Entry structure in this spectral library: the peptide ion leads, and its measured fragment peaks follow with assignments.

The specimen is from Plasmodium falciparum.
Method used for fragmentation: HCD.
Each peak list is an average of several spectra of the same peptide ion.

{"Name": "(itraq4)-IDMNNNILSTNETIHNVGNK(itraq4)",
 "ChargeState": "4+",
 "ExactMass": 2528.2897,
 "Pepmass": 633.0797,
 "mass": [102.055, 104.053, 110.072, 129.103, 133.061, 136.076, 145.109, 152.057, 184.072, 197.129, 200.140, 201.124, 212.068, 216.099, 226.083, 228.135, 228.183, 229.094, 244.094, 252.110, 258.194, 291.216, 309.084, 327.131, 345.142, 373.222, 373.666, 382.671, 392.676, 401.190, 402.248, 404.301, 405.259, 406.674, 406.730, 415.187, 423.700, 440.705, 462.281, 476.267, 480.242, 504.263, 515.212, 561.350, 618.307, 628.296, 635.339, 658.369, 675.394, 685.864, 715.325, 720.870, 729.380, 732.350, 777.414, 785.922, 795.428, 812.453, 818.399, 829.367, 846.393, 925.537, 959.477, 1026.585],
 "RelativeIntensity": [17, 16, 35, 15, 9, 38, 38, 9, 10, 25, 10, 10, 15, 14, 10, 9, 12, 16, 19, 15, 15, 70, 14, 15, 14, 77, 9, 8, 13, 14, 10, 10, 26, 11, 31, 21, 22, 12, 86, 9, 11, 42, 10, 47, 58, 9, 18, 12, 68, 17, 10, 11, 41, 70, 12, 35, 9, 77, 13, 21, 100, 17, 15, 13],
 "ann": ["imm(E)", "imm(M)", "imm(H)", "", "", "", "whole tag", "", "", "", "internal NI-28", "internal LS", "", "internal TN", "internal NE-18", "internal NI", "", "internal NN", "internal NE", "internal HN", "b1", "y1", "", "internal TNE-18", "internal TNE", "b2", "", "", "", "", "", "", "y2", "", "y6^2+", "", "", "", "y3", "a3", "", "b3", "", "y4", "b4", "", "y10^2+", "y5-17", "y5", "y11^2+", "b5-17", "y12-17^2+", "y12^2+", "b5", "y13-17^2+", "y13^2+", "y6-17", "y6", "a6", "b6-17", "b6", "y7", "b7", "y8"]}
Certainty: 0.99

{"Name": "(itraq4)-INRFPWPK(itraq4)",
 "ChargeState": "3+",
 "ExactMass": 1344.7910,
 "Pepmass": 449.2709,
 "mass": [130.065, 136.076, 145.109, 146.060, 159.092, 170.060, 175.119, 212.103, 228.182, 230.198, 235.148, 237.098, 244.166, 246.193, 250.675, 254.125, 256.145, 258.194, 264.673, 271.152, 284.140, 291.215, 294.685, 301.199, 308.191, 324.209, 338.207, 348.237, 362.027, 370.258, 372.236, 384.236, 386.265, 386.733, 388.268, 404.300, 465.776, 479.773, 486.283, 486.319, 503.307, 511.312, 528.338, 531.305, 536.298, 537.304, 544.811, 557.323, 574.346, 600.351, 600.853, 601.353, 615.375, 630.385, 647.413, 658.380, 671.401, 673.357, 675.410, 786.443, 814.437, 929.500, 930.546, 1057.597],
 "RelativeIntensity": [6, 3, 20, 3, 5, 2, 2, 4, 5, 4, 3, 3, 3, 4, 5, 5, 5, 5, 20, 3, 3, 48, 4, 4, 3, 8, 4, 27, 3, 10, 3, 6, 5, 9, 100, 9, 22, 7, 5, 3, 5, 27, 6, 3, 2, 3, 16, 3, 8, 3, 3, 38, 2, 6, 2, 14, 5, 4, 3, 6, 4, 2, 3, 2],
 "ann": ["", "", "whole tag", "", "imm(W)", "", "", "", "", "a1", "", "", "", "", "", "", "internal PW-28", "b1", "b3^2+", "internal NR", "internal PW", "y1", "", "", "", "", "b4^2+", "", "", "y2-18", "b2", "", "", "b5^2+", "y2", "", "", "b6^2+", "", "", "", "b3-17", "b3", "", "y7-17^2+", "", "y7^2+", "y3-17", "y3", "", "", "", "", "", "a4", "b4-17", "y4", "", "b4", "", "", "", "", ""]}
Certainty: 0.99